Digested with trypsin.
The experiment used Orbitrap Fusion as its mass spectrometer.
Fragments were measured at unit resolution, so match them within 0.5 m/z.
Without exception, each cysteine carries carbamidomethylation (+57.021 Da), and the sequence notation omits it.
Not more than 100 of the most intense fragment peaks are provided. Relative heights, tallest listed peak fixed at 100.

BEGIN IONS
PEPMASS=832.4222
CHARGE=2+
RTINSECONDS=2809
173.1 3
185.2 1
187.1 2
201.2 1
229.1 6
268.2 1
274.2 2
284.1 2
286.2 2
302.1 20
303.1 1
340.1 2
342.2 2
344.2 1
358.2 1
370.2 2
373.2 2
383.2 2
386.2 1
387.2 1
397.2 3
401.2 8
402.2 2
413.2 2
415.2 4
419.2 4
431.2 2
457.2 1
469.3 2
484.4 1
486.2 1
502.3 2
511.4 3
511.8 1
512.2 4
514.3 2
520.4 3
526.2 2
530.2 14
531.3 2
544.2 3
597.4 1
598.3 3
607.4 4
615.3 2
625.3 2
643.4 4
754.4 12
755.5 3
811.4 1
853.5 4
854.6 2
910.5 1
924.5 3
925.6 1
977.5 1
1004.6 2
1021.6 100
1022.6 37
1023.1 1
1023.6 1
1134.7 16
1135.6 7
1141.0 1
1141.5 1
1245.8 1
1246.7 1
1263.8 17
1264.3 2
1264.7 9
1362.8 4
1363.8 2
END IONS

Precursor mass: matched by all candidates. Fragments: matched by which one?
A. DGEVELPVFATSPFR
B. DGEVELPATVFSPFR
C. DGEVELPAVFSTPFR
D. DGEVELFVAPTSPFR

C, sequence DGEVELPAVFSTPFR.

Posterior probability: 0.99
Assigned peaks:
419.2: y3
520.4: y4
607.4: y5
754.4: y6
853.5: y7
924.5: y8
1021.6: y9
511.4: y9^2+
1134.7: y10
1263.8: y11
1362.8: y12
173.1: b2
302.1: b3
401.2: b4
530.2: b5
643.4: b6
811.4: b8
910.5: b9
383.2: b4-18
512.2: b5-18
274.2: a3
373.2: a4
615.3: a6
531.3: b5 isotope
755.5: y6 isotope
854.6: y7 isotope
925.6: y8 isotope
1022.6: y9 isotope
1135.6: y10 isotope
1363.8: y12 isotope